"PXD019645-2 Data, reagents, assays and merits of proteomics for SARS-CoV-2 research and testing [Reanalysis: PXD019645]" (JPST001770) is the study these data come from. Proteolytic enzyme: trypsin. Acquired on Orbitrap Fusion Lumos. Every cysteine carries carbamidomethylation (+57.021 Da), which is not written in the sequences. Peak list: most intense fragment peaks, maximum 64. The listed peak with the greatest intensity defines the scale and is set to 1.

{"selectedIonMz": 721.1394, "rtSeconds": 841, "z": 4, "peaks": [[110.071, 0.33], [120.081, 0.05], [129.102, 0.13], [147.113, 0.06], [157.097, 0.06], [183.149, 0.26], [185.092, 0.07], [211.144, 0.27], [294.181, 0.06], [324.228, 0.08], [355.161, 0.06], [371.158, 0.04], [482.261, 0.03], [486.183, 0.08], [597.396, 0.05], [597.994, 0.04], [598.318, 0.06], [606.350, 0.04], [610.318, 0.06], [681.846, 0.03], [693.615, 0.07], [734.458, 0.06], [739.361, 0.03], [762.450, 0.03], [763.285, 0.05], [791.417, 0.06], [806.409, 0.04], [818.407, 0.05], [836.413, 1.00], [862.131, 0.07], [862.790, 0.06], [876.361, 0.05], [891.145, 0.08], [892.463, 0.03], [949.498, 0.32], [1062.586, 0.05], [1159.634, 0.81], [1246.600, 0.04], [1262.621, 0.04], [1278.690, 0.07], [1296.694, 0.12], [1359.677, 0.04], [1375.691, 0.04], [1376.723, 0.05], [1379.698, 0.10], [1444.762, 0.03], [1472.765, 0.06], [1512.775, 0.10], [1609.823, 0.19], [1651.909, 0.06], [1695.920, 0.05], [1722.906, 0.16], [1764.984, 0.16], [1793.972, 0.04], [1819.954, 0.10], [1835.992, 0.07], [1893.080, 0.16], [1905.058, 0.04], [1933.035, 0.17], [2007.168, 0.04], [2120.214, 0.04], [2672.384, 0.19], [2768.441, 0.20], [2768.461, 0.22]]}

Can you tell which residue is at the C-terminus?
K (lysine).

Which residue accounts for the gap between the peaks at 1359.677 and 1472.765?
A residue mass of 113.084, that of leucine or isoleucine (L/I), matches the observed gap of 113.088.

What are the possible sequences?
LPSGEDYNLKLELLHPIIPEQSTFK (99%)

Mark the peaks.
y7: 836.413
y10: 1159.634
Imm-H: 110.071
y8: 949.498
b2: 211.144
a2: 183.149
y24: 2768.441
b17: 1933.035
b15: 1722.906
y16: 1893.080
y15: 1764.984
y1-H2O: 129.102
y11: 1296.694
b16: 1819.954
internal PSGED: 486.183
y23+++: 891.145
internal PII: 324.228
y11-H2O: 1278.690
y22+++: 862.131
internal PS: 185.092
y1: 147.113
y2: 294.181
internal PS-CO: 157.097
internal PEQ: 355.161
y5: 610.318
y14: 1651.909
b13: 1472.765
Imm-F: 120.081
y9: 1062.586
y7-H2O: 818.407
b12: 1359.677
y18: 2120.214
a17: 1905.058
internal PSGE: 371.158
a13: 1444.762
y6: 739.361
y4: 482.261

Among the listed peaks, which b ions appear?
b2, b12, b13, b15, b16 and b17.

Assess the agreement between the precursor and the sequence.
Against the calculated m/z of 721.1391, the error is +0.4 ppm.

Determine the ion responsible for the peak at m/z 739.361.
The peak at m/z 739.361 belongs to y6, i.e. the last 6 residues (EQSTFK), charge 1+.